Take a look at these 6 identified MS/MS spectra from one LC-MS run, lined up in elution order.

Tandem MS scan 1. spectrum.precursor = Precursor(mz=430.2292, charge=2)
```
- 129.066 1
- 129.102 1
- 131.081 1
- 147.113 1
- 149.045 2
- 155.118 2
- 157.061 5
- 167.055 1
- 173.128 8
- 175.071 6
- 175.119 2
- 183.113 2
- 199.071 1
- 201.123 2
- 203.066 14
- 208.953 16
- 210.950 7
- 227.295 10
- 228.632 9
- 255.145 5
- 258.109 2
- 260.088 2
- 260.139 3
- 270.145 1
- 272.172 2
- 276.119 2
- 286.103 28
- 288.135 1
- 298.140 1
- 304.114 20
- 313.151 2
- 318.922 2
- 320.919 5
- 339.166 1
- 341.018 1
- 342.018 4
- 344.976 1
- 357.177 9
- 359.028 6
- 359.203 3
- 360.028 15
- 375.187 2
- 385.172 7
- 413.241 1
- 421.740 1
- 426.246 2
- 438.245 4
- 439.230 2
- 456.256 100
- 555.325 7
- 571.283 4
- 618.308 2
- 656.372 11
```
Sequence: LQNELDK (confidence 85%)
Error: -1.0 ppm
Order not shown by the fragments: L1-Q2, N3-D6
Fragment assignments:
```
- 129.066 1 = ?
- 129.102 1 = y1-18
- 131.081 1 = ?
- 147.113 1 = y1
- 149.045 2 = ?
- 155.118 2 = ?
- 157.061 5 = ?
- 167.055 1 = ?
- 173.128 8 = ?
- 175.071 6 = ?
- 175.119 2 = ?
- 183.113 2 = ?
- 199.071 1 = ?
- 201.123 2 = ?
- 203.066 14 = ?
- 208.953 16 = ?
- 210.950 7 = ?
- 227.295 10 = ?
- 228.632 9 = ?
- 255.145 5 = ?
- 258.109 2 = ?
- 260.088 2 = ?
- 260.139 3 = ?
- 270.145 1 = ?
- 272.172 2 = ?
- 276.119 2 = ?
- 286.103 28 = ?
- 288.135 1 = ?
- 298.140 1 = ?
- 304.114 20 = ?
- 313.151 2 = ?
- 318.922 2 = ?
- 320.919 5 = ?
- 339.166 1 = b3-17
- 341.018 1 = ?
- 342.018 4 = ?
- 344.976 1 = ?
- 357.177 9 = ?
- 359.028 6 = ?
- 359.203 3 = ?
- 360.028 15 = ?
- 375.187 2 = ?
- 385.172 7 = ?
- 413.241 1 = ?
- 421.740 1 = ?
- 426.246 2 = ?
- 438.245 4 = ?
- 439.230 2 = ?
- 456.256 100 = ?
- 555.325 7 = ?
- 571.283 4 = ?
- 618.308 2 = y5
- 656.372 11 = ?
```
Likely also present: SDTVPSPR (2+, m/z 429.72): 175.119 y1, 203.066 b2, 272.172 y2, 304.114 b3, 359.203 y3, 456.256 y4, 555.325 y5, 656.372 y6

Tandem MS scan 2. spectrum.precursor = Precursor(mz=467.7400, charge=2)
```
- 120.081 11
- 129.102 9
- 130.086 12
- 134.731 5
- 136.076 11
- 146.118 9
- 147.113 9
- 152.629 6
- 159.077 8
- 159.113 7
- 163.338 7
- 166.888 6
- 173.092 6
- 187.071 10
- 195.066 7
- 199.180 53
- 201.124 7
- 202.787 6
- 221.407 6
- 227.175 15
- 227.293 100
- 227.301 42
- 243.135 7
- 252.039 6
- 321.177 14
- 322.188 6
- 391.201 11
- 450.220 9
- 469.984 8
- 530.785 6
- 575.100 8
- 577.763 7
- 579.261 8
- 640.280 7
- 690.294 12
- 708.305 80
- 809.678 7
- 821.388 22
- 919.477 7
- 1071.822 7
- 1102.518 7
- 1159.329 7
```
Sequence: LLEEESSK (confidence 99%)
Error: -0.0 ppm
Order not shown by the fragments: none
Fragment assignments:
```
- 120.081 11 = ?
- 129.102 9 = y1-18
- 130.086 12 = y1-17
- 134.731 5 = ?
- 136.076 11 = ?
- 146.118 9 = ?
- 147.113 9 = y1
- 152.629 6 = ?
- 159.077 8 = ?
- 159.113 7 = ?
- 163.338 7 = ?
- 166.888 6 = ?
- 173.092 6 = ?
- 187.071 10 = ?
- 195.066 7 = ?
- 199.180 53 = a2
- 201.124 7 = ?
- 202.787 6 = ?
- 221.407 6 = ?
- 227.175 15 = b2
- 227.293 100 = ?
- 227.301 42 = ?
- 243.135 7 = ?
- 252.039 6 = ?
- 321.177 14 = y3
- 322.188 6 = ?
- 391.201 11 = ?
- 450.220 9 = y4
- 469.984 8 = ?
- 530.785 6 = ?
- 575.100 8 = ?
- 577.763 7 = ?
- 579.261 8 = y5
- 640.280 7 = ?
- 690.294 12 = y6-18
- 708.305 80 = y6
- 809.678 7 = ?
- 821.388 22 = y7
- 919.477 7 = ?
- 1071.822 7 = ?
- 1102.518 7 = ?
- 1159.329 7 = ?
```

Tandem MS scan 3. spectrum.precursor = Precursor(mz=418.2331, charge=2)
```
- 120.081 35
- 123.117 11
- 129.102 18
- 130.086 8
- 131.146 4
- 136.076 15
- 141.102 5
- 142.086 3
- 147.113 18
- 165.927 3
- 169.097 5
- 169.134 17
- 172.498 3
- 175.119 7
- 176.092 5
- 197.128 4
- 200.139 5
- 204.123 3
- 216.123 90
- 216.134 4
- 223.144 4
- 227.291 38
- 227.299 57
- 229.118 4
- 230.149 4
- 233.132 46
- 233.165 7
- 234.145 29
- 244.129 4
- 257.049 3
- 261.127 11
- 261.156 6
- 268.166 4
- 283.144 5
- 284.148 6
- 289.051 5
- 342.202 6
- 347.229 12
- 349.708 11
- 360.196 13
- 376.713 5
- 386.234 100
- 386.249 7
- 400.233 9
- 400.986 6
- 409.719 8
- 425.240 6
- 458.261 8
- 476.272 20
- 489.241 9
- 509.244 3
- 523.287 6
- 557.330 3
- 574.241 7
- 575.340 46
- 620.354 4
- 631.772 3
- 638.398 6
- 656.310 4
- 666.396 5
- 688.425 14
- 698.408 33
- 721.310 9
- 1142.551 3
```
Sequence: M(+15.99)LVELSK (confidence 99%)
Error: -0.5 ppm
Order not shown by the fragments: none
Fragment assignments:
```
- 120.081 35 = ?
- 123.117 11 = ?
- 129.102 18 = y1-18
- 130.086 8 = y1-17
- 131.146 4 = ?
- 136.076 15 = ?
- 141.102 5 = ?
- 142.086 3 = ?
- 147.113 18 = y1
- 165.927 3 = ?
- 169.097 5 = ?
- 169.134 17 = ?
- 172.498 3 = ?
- 175.119 7 = ?
- 176.092 5 = ?
- 197.128 4 = b2-64
- 200.139 5 = ?
- 204.123 3 = ?
- 216.123 90 = ?
- 216.134 4 = y2-18
- 223.144 4 = ?
- 227.291 38 = ?
- 227.299 57 = ?
- 229.118 4 = ?
- 230.149 4 = ?
- 233.132 46 = a2
- 233.165 7 = ?
- 234.145 29 = y2
- 244.129 4 = ?
- 257.049 3 = ?
- 261.127 11 = b2
- 261.156 6 = ?
- 268.166 4 = ?
- 283.144 5 = ?
- 284.148 6 = ?
- 289.051 5 = ?
- 342.202 6 = int. LVE
- 347.229 12 = y3
- 349.708 11 = ?
- 360.196 13 = b3
- 376.713 5 = ?
- 386.234 100 = precursor-64^2
- 386.249 7 = ?
- 400.233 9 = ?
- 400.986 6 = ?
- 409.719 8 = precursor-17^2
- 425.240 6 = b4-64
- 458.261 8 = y4-18
- 476.272 20 = y4
- 489.241 9 = b4
- 509.244 3 = ?
- 523.287 6 = ?
- 557.330 3 = y5-18
- 574.241 7 = ?
- 575.340 46 = y5
- 620.354 4 = ?
- 631.772 3 = ?
- 638.398 6 = ?
- 656.310 4 = ?
- 666.396 5 = ?
- 688.425 14 = y6
- 698.408 33 = ?
- 721.310 9 = ?
- 1142.551 3 = ?
```

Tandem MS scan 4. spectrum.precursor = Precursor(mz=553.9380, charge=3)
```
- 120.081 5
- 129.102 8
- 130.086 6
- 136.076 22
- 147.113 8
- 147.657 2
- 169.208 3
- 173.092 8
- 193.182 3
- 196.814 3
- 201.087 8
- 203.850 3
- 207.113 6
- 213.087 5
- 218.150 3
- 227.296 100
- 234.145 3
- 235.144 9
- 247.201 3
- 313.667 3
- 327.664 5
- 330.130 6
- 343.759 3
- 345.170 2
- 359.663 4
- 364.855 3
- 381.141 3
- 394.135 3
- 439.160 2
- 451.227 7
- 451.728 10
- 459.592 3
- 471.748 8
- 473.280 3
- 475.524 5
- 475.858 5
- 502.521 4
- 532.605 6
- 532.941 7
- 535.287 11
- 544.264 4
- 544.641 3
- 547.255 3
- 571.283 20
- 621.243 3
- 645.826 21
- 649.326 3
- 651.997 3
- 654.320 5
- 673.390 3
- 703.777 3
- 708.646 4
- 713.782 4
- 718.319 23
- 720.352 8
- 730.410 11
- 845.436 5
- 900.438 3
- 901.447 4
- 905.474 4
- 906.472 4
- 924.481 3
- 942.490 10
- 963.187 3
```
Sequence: ERDLGM(+15.99)PDGEAALAAK (confidence 90%)
Error: -0.7 ppm
Order not shown by the fragments: E1-G5, E10-A14
Fragment assignments:
```
- 120.081 5 = ?
- 129.102 8 = y1-18
- 130.086 6 = y1-17
- 136.076 22 = ?
- 147.113 8 = y1
- 147.657 2 = ?
- 169.208 3 = ?
- 173.092 8 = ?
- 193.182 3 = ?
- 196.814 3 = ?
- 201.087 8 = ?
- 203.850 3 = ?
- 207.113 6 = ?
- 213.087 5 = ?
- 218.150 3 = y2
- 227.296 100 = ?
- 234.145 3 = ?
- 235.144 9 = ?
- 247.201 3 = ?
- 313.667 3 = ?
- 327.664 5 = ?
- 330.130 6 = ?
- 343.759 3 = ?
- 345.170 2 = ?
- 359.663 4 = b6^2
- 364.855 3 = ?
- 381.141 3 = ?
- 394.135 3 = ?
- 439.160 2 = ?
- 451.227 7 = ?
- 451.728 10 = ?
- 459.592 3 = ?
- 471.748 8 = y10^2
- 473.280 3 = ?
- 475.524 5 = ?
- 475.858 5 = ?
- 502.521 4 = ?
- 532.605 6 = precursor-64^3
- 532.941 7 = precursor-64^3 isotope
- 535.287 11 = ?
- 544.264 4 = ?
- 544.641 3 = ?
- 547.255 3 = ?
- 571.283 20 = b5
- 621.243 3 = ?
- 645.826 21 = ?
- 649.326 3 = ?
- 651.997 3 = ?
- 654.320 5 = b6-64
- 673.390 3 = y7
- 703.777 3 = ?
- 708.646 4 = ?
- 713.782 4 = ?
- 718.319 23 = b6
- 720.352 8 = ?
- 730.410 11 = y8
- 845.436 5 = y9
- 900.438 3 = ?
- 901.447 4 = ?
- 905.474 4 = ?
- 906.472 4 = ?
- 924.481 3 = y10-18
- 942.490 10 = y10
- 963.187 3 = ?
```

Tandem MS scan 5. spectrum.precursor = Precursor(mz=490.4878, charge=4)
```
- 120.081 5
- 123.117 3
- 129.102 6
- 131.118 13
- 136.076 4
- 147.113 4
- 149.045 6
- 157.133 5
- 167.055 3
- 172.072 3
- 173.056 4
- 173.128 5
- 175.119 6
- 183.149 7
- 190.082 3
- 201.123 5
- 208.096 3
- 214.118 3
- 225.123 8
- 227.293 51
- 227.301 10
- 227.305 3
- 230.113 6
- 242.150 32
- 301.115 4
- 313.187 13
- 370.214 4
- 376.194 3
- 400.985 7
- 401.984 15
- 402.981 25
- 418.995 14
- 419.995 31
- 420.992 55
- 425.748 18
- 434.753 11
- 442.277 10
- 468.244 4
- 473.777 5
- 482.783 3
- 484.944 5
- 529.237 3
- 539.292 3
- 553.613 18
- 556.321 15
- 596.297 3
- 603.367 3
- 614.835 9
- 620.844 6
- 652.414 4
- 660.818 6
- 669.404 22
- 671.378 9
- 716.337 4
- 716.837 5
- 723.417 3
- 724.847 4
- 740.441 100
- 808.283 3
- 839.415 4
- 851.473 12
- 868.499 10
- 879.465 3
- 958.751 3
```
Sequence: DGQPLQEDEAHHIISGGR (confidence 90%)
Error: -1.1 ppm
Order not shown by the fragments: D1-G2, P4-L5, D8-H11, H12-I14, S15-G17
Fragment assignments:
```
- 120.081 5 = ?
- 123.117 3 = ?
- 129.102 6 = ?
- 131.118 13 = ?
- 136.076 4 = ?
- 147.113 4 = ?
- 149.045 6 = ?
- 157.133 5 = ?
- 167.055 3 = ?
- 172.072 3 = ?
- 173.056 4 = b2
- 173.128 5 = ?
- 175.119 6 = y1
- 183.149 7 = ?
- 190.082 3 = ?
- 201.123 5 = ?
- 208.096 3 = ?
- 214.118 3 = ?
- 225.123 8 = ?
- 227.293 51 = ?
- 227.301 10 = ?
- 227.305 3 = ?
- 230.113 6 = ?
- 242.150 32 = ?
- 301.115 4 = b3
- 313.187 13 = ?
- 370.214 4 = y7^2
- 376.194 3 = y4
- 400.985 7 = ?
- 401.984 15 = ?
- 402.981 25 = ?
- 418.995 14 = ?
- 419.995 31 = ?
- 420.992 55 = ?
- 425.748 18 = ?
- 434.753 11 = ?
- 442.277 10 = ?
- 468.244 4 = ?
- 473.777 5 = ?
- 482.783 3 = ?
- 484.944 5 = ?
- 529.237 3 = ?
- 539.292 3 = ?
- 553.613 18 = y15^3
- 556.321 15 = ?
- 596.297 3 = y11^2
- 603.367 3 = ?
- 614.835 9 = ?
- 620.844 6 = ?
- 652.414 4 = ?
- 660.818 6 = y12^2
- 669.404 22 = ?
- 671.378 9 = ?
- 716.337 4 = y13-17^2
- 716.837 5 = y13-17^2 isotope
- 723.417 3 = ?
- 724.847 4 = y13^2
- 740.441 100 = ?
- 808.283 3 = ?
- 839.415 4 = ?
- 851.473 12 = ?
- 868.499 10 = ?
- 879.465 3 = ?
- 958.751 3 = ?
```
Likely also present: IQALNGPLR (2+, m/z 491.30): 242.150 b2, 313.187 b3, 442.277 y4, 556.321 y5, 669.404 y6, 740.441 y7, 868.499 y8

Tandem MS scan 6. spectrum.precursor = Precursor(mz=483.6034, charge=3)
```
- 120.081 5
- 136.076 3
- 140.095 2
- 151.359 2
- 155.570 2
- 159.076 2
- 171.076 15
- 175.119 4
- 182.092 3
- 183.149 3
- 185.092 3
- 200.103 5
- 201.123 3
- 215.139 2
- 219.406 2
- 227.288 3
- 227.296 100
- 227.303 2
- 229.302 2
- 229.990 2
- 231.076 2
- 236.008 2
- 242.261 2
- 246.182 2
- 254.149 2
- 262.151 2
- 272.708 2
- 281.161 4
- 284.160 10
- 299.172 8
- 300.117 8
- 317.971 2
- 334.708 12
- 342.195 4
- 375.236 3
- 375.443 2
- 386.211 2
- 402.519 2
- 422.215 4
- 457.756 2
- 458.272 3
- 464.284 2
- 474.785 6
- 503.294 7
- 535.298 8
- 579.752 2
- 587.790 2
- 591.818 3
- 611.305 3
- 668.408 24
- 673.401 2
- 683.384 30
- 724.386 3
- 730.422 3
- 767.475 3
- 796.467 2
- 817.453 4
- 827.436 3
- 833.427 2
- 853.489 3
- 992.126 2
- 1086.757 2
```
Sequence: NHAVLPSGGLQISR (confidence 90%)
Error: -0.8 ppm
Order not shown by the fragments: N1-V4
Fragment assignments:
```
- 120.081 5 = ?
- 136.076 3 = ?
- 140.095 2 = ?
- 151.359 2 = ?
- 155.570 2 = ?
- 159.076 2 = ?
- 171.076 15 = ?
- 175.119 4 = y1
- 182.092 3 = ?
- 183.149 3 = ?
- 185.092 3 = ?
- 200.103 5 = ?
- 201.123 3 = ?
- 215.139 2 = ?
- 219.406 2 = ?
- 227.288 3 = ?
- 227.296 100 = ?
- 227.303 2 = ?
- 229.302 2 = ?
- 229.990 2 = ?
- 231.076 2 = ?
- 236.008 2 = ?
- 242.261 2 = ?
- 246.182 2 = ?
- 254.149 2 = ?
- 262.151 2 = y2
- 272.708 2 = ?
- 281.161 4 = ?
- 284.160 10 = ?
- 299.172 8 = ?
- 300.117 8 = ?
- 317.971 2 = ?
- 334.708 12 = ?
- 342.195 4 = ?
- 375.236 3 = y3
- 375.443 2 = ?
- 386.211 2 = ?
- 402.519 2 = ?
- 422.215 4 = b4
- 457.756 2 = y9^2
- 458.272 3 = ?
- 464.284 2 = ?
- 474.785 6 = ?
- 503.294 7 = y4
- 535.298 8 = b5
- 579.752 2 = ?
- 587.790 2 = ?
- 591.818 3 = ?
- 611.305 3 = ?
- 668.408 24 = ?
- 673.401 2 = y6
- 683.384 30 = ?
- 724.386 3 = ?
- 730.422 3 = y7
- 767.475 3 = ?
- 796.467 2 = ?
- 817.453 4 = y8
- 827.436 3 = ?
- 833.427 2 = b9
- 853.489 3 = ?
- 992.126 2 = ?
- 1086.757 2 = ?
```

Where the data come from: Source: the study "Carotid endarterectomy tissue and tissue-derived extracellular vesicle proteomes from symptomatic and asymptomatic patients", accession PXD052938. The sample was sourced from Homo sapiens. Proteins were digested with trypsin. Spectra were acquired by HCD fragmentation; the instrument was Orbitrap Exploris 480.